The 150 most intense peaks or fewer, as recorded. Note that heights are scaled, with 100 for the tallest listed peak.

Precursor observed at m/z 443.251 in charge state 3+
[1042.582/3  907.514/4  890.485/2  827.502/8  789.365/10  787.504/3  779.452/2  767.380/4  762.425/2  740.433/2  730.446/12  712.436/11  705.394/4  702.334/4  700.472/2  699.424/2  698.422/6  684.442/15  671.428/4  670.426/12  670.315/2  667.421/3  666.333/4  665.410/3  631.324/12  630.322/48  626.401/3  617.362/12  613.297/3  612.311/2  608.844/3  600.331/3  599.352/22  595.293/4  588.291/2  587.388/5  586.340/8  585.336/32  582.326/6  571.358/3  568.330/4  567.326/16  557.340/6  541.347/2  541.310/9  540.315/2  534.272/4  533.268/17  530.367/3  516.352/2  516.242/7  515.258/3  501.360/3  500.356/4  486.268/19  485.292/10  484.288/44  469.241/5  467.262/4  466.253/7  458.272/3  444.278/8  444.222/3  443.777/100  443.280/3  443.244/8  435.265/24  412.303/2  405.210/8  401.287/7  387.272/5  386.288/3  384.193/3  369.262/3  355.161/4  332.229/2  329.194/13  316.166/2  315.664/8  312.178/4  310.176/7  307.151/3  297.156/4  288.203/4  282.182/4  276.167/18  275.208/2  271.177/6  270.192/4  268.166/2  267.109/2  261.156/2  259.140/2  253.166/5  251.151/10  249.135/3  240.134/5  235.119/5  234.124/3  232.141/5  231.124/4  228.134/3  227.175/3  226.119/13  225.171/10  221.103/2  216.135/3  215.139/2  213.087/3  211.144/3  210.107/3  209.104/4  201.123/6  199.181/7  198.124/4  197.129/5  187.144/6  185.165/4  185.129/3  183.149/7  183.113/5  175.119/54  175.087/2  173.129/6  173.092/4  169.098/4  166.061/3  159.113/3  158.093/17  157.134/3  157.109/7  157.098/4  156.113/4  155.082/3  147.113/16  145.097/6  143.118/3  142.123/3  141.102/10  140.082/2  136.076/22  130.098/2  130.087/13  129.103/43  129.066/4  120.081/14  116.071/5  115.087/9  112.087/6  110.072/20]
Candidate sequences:
* RLVDTLPQETR [99%]
PTMs: none
Share of listed intensity explained: 33%
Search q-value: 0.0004
Precursor neutral mass: 1326.731 Da
Fragment annotation:
112.087,imm. R-NH3
157.109,y1-H2O
158.093,y1-NH3
175.119,y1
253.166,b2-NH3
259.140,y2-NH3
270.192,b2
276.167,y2
307.151,y5-NH3++
315.664,y5++
316.166,y5++ isotope
355.161,PQE internal
369.262,b3
405.210,y3
467.262,b4-NH3
484.288,b4
485.292,b4 isotope
515.258,y4-H2O
516.242,y4-NH3
533.268,y4
534.272,y4 isotope
557.340,a5
567.326,b5-H2O
568.330,b5-H2O isotope
585.336,b5
586.340,b5 isotope
612.311,y5-H2O
613.297,y5-NH3
630.322,y5
631.324,y5 isotope
670.426,a6
671.428,a6 isotope
698.422,b6
699.424,b6 isotope
Likely co-fragmented peptide: RLSELLR, 2+, precursor 443.78. Ions: y2 288.203, y3 401.287, b4 486.268, b5 599.352, y5 617.362, b6 712.436, y6 730.446

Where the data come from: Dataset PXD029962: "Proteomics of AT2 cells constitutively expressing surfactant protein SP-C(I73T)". Sample organism: Mus musculus. AT2 cells isolated, proteins extracted by MPLEx, reduced, alkylated, trypsin digested, C18 desalted; nanoLC (70 cm C18) on Q Exactive HF-X, data-dependent HCD, label-free. Recorded for this sample: strain: C57BL/6J; material: isolated lung alveolar type 2 cells; genotype: wild type (WT/CreERT). Digestion protease: trypsin. The fragments were produced by HCD.